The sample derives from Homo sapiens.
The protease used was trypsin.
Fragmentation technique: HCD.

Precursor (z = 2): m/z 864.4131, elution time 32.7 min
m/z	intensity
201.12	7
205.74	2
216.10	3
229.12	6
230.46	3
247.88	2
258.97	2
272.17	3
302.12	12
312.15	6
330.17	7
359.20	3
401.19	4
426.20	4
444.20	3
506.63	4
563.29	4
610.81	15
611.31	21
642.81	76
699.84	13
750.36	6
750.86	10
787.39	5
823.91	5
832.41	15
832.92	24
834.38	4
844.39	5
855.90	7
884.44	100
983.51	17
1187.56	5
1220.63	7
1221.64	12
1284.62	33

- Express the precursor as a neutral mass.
  From (m/z − 1.00728) × 2 we get 1726.812 Da.

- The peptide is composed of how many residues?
  16 residues.

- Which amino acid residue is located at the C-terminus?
  R, that is, arginine.

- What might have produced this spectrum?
  #1 DLTNPGM(ox)VPSHGFSPR (0.99)

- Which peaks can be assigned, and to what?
  a2 = 201.12; TN internal = 216.10; b2 = 229.12; y2 = 272.17; PGM(ox) internal = 302.12; b3-H2O = 312.15; b3 = 330.17; y3 = 359.20; b4-H2O = 426.20; y5 = 563.29; y12-CH4SO++ = 610.81; y12-CH4SO++ M+1 = 611.31; y12++ = 642.81; y13++ = 699.84; y14++ = 750.36; y14++ M+1 = 750.86; y7 = 787.39; precursor-CH4SO++ = 832.41; precursor-CH4SO++ M+1 = 832.92; b8 = 844.39; precursor-NH3++ = 855.90; y8 = 884.44; y9 = 983.51; y11 = 1187.56; y12 = 1284.62